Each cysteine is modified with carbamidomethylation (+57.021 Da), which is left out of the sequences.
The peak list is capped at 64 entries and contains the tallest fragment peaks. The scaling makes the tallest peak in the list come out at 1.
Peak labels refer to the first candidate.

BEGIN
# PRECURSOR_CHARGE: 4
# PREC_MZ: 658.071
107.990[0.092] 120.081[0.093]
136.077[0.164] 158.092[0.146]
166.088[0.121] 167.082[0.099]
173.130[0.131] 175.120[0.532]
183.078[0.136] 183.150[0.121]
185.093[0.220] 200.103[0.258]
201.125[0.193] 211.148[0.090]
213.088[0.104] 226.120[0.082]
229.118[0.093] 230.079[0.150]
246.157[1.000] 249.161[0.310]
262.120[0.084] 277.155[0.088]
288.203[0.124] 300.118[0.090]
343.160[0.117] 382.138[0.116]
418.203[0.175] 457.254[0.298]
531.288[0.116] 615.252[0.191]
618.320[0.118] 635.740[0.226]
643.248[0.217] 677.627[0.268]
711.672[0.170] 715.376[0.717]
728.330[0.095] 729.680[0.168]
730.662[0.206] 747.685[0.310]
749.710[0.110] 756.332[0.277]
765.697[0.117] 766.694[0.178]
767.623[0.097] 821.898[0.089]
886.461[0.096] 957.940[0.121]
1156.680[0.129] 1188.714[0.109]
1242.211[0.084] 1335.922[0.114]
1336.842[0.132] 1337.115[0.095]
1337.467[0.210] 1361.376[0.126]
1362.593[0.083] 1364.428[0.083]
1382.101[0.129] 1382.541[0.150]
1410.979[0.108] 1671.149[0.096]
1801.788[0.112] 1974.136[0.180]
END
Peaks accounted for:
- 175.120: y1
- 246.157: y2
- 418.203: y4
- 531.288: y5
- 618.320: y6
- 715.376: y7
- 262.120: b2
- 643.248: b5
- 756.332: b6
- 957.940: b16^2
- 158.092: y1-17
- 615.252: a5
- 300.118: internal PDS
- 382.138: internal DEH
- 120.081: imm. F
Peptide: FNDEHIPDSPFKVDICPSIGDAR
Reliability: 0.90
Chemical formula: C115H173N31O38S | Monoisotopic mass: 2628.2279 Da | Matched intensity: 36% | Backbone bonds with an ion: 9 of 22 | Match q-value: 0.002 | Protein match: Calponin-homology (CH) domain-containing protein (MGAL_10B092334B, A0A8B6CEG0) | Residues: 2396-2418 | Organism: Mytilus galloprovincialis | Neutral mass: 2628.255 Da | Order not shown by the fragments: F1-N2, D3-H5, P7-C16, G20-D21

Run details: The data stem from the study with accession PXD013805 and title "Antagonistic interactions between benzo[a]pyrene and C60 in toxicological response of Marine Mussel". The biological material was derived from Mytilus galloprovincialis. Recorded for this sample: material: digestive gland. Proteolytic enzyme: trypsin. Data were collected on LTQ Orbitrap Velos.